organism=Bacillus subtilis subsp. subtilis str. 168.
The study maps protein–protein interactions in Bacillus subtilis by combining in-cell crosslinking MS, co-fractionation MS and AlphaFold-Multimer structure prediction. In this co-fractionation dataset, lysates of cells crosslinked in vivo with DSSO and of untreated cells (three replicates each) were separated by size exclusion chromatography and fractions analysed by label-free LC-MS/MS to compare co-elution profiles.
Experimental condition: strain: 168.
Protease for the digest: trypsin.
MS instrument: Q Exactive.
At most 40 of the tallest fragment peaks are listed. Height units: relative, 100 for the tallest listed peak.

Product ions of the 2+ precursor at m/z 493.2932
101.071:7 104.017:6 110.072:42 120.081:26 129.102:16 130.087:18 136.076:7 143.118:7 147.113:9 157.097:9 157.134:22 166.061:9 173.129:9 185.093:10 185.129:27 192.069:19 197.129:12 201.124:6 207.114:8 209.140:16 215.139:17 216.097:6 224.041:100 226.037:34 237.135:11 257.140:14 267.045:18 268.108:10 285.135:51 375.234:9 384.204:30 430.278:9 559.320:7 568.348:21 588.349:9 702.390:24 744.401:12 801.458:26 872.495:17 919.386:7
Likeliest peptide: IAVNNVSLR (prob. 99%)
Theoretical neutral mass: 984.5716 Da; Mass error: +0.2 ppm; Bonds covered: 5 of 8; Source protein: Uncharacterized ABC transporter ATP-binding protein YkpA (ykpA, O31716); Protein's organism: Bacillus subtilis; Residues whose order the peaks leave open: N5-V6, S7-R9
Assigned peaks:
b2 185.13
y7 801.46
y6 702.39
a2 157.13
y8 872.50
y3 375.23
y5 588.35